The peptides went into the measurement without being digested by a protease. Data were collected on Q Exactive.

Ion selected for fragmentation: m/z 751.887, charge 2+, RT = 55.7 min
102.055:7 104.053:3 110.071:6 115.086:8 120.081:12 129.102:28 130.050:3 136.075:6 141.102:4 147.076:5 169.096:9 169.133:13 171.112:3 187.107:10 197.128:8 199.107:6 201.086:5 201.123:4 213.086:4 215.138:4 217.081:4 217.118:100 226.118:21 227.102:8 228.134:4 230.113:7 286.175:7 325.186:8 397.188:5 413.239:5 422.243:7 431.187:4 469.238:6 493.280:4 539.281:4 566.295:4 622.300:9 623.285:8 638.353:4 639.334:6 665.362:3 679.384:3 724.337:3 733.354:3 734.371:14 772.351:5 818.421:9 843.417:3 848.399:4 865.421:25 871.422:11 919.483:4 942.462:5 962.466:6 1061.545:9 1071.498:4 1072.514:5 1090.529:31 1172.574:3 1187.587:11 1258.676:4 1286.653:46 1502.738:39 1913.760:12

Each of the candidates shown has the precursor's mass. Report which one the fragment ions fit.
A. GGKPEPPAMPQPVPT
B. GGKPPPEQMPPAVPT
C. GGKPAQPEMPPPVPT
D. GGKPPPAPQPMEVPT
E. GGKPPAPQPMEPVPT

(A)
For the b and y ions, the match counts are 11 for A, 3 for B, 5 for C, 3 for D and 5 for E.

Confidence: near certain, 99%
Annotated peaks:
m/z 102.055: y1-H2O
m/z 104.053: M immonium
m/z 141.102: int PA-CO
m/z 169.096: int PA
m/z 169.133: int PV-CO
m/z 197.128: int PV
m/z 199.107: y2-H2O
m/z 217.118: y2
m/z 226.118: b3-NH3
m/z 227.102: int PE
m/z 325.186: int QPV
m/z 397.188: int PPAM
m/z 413.239: y4
m/z 469.238: b5
m/z 566.295: b6
m/z 622.300: int PPAMPQ
m/z 623.285: int PEPPAM
m/z 638.353: y6
m/z 734.371: b8
m/z 848.399: b9-NH3
m/z 865.421: b9
m/z 919.483: y9-H2O
m/z 962.466: b10
m/z 1072.514: b11-H2O
m/z 1090.529: b11
m/z 1187.587: b12
m/z 1286.653: b13